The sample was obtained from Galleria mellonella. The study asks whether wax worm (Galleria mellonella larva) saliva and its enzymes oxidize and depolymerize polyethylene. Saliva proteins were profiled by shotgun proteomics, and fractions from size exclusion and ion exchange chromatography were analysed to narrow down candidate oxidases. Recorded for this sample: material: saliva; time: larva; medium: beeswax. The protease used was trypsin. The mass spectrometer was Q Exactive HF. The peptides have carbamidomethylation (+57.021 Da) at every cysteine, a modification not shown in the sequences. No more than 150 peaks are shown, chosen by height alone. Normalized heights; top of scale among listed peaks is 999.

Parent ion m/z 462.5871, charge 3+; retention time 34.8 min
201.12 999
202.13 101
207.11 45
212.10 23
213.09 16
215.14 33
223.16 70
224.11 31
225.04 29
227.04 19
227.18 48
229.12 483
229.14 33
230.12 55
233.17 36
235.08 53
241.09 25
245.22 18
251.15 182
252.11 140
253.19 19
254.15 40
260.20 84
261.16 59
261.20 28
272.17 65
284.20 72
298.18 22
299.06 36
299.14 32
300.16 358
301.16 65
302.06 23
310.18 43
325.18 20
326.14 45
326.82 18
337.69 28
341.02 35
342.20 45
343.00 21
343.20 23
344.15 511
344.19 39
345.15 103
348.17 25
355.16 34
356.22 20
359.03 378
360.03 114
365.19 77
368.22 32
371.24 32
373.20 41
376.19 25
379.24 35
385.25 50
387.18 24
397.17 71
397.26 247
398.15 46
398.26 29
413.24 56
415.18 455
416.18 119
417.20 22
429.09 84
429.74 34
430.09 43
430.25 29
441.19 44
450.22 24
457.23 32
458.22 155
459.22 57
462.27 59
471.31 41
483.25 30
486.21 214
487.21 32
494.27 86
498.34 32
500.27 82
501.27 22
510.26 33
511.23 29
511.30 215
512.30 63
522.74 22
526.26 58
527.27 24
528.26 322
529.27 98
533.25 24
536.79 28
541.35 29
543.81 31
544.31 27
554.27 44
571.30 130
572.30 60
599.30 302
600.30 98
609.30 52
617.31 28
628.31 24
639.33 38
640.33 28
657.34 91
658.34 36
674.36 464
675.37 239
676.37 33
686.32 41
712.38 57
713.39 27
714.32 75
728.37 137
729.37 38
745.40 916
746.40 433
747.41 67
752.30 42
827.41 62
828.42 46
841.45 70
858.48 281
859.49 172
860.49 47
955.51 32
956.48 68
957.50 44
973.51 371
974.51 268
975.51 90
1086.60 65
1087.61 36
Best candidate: LADLDIAYNHLK
Reliability: 98%
Next best: none
Chemical formula: C63H100N16O19; Error: +3.2 ppm; Bond coverage: 8 of 11; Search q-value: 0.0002; Stretches of unproven order: L1-D3, L11-K12
Fragment assignments: 260.20 = y2 | 261.20 = y2 isotope | 300.16 = b3 | 301.16 = b3 isotope | 337.69 = y5²⁺ | 342.20 = int. LDI | 344.15 = int. DLD | 345.15 = int. DLD isotope | 365.19 = int. NHL | 373.20 = y6²⁺ | 379.24 = y3-H2O | 385.25 = a4 | 397.26 = y3 | 398.26 = y3 isotope | 413.24 = b4 | 429.74 = y7²⁺ | 430.25 = y7²⁺ isotope | 457.23 = int. DLDI | 486.21 = int. AYNH | 494.27 = y4-NH3 | 500.27 = a5 | 501.27 = a5 isotope | 510.26 = b5-H2O | 511.30 = y4 | 512.30 = y4 isotope | 528.26 = b5 | 529.27 = b5 isotope | 543.81 = y9²⁺ | 657.34 = y5-NH3 | 674.36 = y5 | 675.37 = y5 isotope | 676.37 = y5 2nd isotope | 712.38 = b7 | 713.39 = b7 isotope | 728.37 = y6-NH3 | 729.37 = y6-NH3 isotope | 745.40 = y6 | 746.40 = y6 isotope | 747.41 = y6 2nd isotope | 841.45 = y7-NH3 | 858.48 = y7 | 859.49 = y7 isotope | 955.51 = y8-H2O | 956.48 = y8-NH3 | 973.51 = y8 | 974.51 = y8 isotope | 975.51 = y8 2nd isotope | 1086.60 = y9 | 1087.61 = y9 isotope